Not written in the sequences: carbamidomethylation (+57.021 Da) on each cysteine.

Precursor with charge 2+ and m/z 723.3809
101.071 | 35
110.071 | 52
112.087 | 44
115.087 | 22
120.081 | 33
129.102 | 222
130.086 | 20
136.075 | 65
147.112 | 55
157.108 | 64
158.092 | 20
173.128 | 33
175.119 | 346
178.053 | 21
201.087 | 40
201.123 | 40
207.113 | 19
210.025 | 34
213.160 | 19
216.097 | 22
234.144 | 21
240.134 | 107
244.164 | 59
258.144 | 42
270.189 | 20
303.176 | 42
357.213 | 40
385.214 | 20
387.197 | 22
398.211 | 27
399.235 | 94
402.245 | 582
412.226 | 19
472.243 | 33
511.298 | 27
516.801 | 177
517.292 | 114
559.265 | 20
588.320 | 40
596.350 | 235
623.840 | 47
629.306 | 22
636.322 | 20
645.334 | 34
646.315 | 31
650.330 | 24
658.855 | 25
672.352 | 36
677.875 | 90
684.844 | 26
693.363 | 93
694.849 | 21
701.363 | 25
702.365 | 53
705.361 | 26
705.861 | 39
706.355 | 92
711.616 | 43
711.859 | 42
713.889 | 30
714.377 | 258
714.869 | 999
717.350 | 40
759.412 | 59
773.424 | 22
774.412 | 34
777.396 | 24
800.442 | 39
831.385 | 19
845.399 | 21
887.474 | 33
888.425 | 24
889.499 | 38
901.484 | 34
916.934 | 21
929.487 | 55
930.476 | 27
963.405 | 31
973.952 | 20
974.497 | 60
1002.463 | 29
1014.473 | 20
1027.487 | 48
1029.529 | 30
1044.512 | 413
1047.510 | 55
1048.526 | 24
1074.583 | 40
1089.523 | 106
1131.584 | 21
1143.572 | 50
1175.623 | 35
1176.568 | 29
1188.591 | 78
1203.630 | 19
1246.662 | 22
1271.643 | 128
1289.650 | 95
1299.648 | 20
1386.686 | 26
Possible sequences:
- RLECLKEDVQR, very strong, 99%
Formula: C59H104N20O20S
Monoisotopic mass: 1444.7456 Da
Error: +1.1 ppm
Protein: Cell division cycle 5-like protein (Cdc5l, Q6A068)
Position in protein: 766-776
Stretches of unproven order: none
What each peak is: imm. Q = 101.07, imm. R-NH3 = 112.09, y1-H2O = 157.11, y1-NH3 = 158.09, y1 = 175.12, int KE-H2O = 240.13, int KE = 258.14, b2 = 270.19, y2 = 303.18, y3-NH3 = 385.21, b3 = 399.24, y3 = 402.25, int KEDV = 472.24, b4 = 559.27, b10++ = 636.32, y10++ = 645.33, y5 = 646.32, b5 = 672.35, precursor-H2O++ = 714.38, precursor-NH3++ = 714.87, y6 = 774.41, b6 = 800.44, a7 = 901.48, b7 = 929.49, b7 M+1 = 930.48, b8-NH3 = 1027.49, b8 = 1044.51, y8 = 1047.51, y8 M+1 = 1048.53, b9 = 1143.57, y9 = 1176.57, b10 = 1271.64, y10 = 1289.65

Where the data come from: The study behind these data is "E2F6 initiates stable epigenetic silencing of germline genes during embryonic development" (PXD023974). Origin (species): Mus musculus. The mass spectrometer was Q Exactive Plus.